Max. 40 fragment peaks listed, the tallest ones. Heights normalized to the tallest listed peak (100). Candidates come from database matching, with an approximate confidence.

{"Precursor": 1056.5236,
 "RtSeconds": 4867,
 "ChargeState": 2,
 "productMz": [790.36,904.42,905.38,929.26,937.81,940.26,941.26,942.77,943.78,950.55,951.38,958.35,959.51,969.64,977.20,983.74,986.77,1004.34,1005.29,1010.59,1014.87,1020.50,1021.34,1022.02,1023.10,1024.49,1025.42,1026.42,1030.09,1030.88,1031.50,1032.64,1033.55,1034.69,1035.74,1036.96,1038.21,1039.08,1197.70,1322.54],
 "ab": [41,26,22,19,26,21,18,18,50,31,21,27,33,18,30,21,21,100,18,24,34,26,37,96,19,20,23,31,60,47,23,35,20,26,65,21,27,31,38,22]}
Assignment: (+57.02)-LDVATDNFFQNPELYIR (less likely)
Observed mass: 2111.033 Da
Interpreted peaks: 790.36 is y6; 904.42 is y7; 1032.64 is y8; 1033.55 is y8 M+1; 1322.54 is b11

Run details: The proteins underwent trypsin digestion. MS/MS fragmentation: CID. Fragment masses are of low resolution, good to about 0.5 m/z.